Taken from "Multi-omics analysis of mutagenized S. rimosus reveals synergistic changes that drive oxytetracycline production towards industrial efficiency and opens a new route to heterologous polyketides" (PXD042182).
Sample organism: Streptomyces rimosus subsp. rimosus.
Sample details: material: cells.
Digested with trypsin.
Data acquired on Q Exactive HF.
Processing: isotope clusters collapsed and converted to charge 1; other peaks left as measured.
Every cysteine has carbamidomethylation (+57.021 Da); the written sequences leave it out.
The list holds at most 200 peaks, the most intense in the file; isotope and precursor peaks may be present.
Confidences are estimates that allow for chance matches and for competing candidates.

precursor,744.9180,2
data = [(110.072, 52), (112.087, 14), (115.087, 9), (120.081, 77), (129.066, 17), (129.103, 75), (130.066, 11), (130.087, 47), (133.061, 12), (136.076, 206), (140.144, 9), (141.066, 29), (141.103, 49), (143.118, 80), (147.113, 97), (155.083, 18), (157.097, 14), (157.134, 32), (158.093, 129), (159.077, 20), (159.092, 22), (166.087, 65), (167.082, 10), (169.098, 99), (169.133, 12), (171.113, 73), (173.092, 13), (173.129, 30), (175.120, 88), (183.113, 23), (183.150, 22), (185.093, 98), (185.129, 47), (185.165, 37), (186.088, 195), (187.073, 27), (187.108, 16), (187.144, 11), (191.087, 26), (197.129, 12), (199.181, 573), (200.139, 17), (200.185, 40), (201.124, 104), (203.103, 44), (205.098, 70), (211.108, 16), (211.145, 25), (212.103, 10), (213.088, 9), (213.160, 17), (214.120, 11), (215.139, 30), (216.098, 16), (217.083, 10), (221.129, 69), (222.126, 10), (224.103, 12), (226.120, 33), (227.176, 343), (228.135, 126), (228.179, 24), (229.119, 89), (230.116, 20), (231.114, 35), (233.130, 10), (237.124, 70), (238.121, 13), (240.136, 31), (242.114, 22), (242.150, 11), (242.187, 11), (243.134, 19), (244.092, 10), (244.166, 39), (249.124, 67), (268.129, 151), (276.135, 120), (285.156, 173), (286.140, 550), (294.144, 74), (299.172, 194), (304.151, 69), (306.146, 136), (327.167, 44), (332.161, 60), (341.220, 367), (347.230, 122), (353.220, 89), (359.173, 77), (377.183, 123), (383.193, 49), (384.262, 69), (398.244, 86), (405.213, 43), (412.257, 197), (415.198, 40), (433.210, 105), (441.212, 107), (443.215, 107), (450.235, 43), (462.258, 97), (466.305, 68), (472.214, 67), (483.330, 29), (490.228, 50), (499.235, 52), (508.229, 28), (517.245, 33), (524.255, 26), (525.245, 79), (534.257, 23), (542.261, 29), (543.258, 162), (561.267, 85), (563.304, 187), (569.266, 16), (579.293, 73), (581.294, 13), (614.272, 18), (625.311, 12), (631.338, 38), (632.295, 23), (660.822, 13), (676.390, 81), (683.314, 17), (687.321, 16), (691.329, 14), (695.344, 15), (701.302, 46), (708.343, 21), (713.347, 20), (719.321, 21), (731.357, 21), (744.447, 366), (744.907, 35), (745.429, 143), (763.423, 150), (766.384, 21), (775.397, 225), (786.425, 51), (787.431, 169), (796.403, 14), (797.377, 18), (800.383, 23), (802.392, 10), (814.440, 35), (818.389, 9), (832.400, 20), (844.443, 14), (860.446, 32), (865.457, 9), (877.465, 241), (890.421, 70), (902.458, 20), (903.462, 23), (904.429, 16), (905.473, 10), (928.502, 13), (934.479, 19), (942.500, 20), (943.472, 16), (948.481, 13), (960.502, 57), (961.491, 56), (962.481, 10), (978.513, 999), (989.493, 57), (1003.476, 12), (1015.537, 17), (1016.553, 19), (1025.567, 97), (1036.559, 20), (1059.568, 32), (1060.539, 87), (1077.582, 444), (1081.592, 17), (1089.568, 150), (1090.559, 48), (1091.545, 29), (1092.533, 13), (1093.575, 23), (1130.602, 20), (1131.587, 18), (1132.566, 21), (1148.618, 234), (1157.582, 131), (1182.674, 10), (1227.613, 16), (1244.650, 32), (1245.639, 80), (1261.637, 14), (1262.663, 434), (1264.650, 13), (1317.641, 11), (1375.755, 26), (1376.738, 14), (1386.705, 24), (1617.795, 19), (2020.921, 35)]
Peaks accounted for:
147.11: y1
347.23: y3
462.26: y4
563.30: y5
676.39: y6
763.42: y7
877.47: y8
978.51: y9
1077.58: y10
1148.62: y11
1262.66: y12
1375.76: y13
227.18: b2
341.22: b3
412.26: b4
129.10: y1-18
130.09: y1-17
242.19: y2-18
860.45: y8-17
960.50: y9-18
961.49: y9-17
1059.57: y10-18
1130.60: y11-18
1131.59: y11-17
1244.65: y12-18
1245.64: y12-17
199.18: a2
384.26: a4
143.12: int(AV-28)
158.09: int(NA-28)
171.11: int(AV)
173.13: int(VT-28)
183.11: int(VT-18)
186.09: int(NA)
187.14: int(LT-28)
197.13: int(LT-18)
200.14: int(LN-28)
201.12: int(VT)
215.14: int(LT)
216.10: int(TN)
217.08: int(TD)
228.14: int(LN)
285.16: int(NAV)
299.17: int(LNA)
398.24: int(LNAV)
200.19: a2 iso1
228.18: b2 iso1
Leading candidate: ILNAVTNSLTDSIK
Reliability: 99%
Mods: none | Molecular formula: C64H113N17O23 | Theoretical neutral mass: 1487.8195 Da | Intensity explained: 47% | Taxon: Streptomyces rimosus | Residues the ladder does not order: S12-I13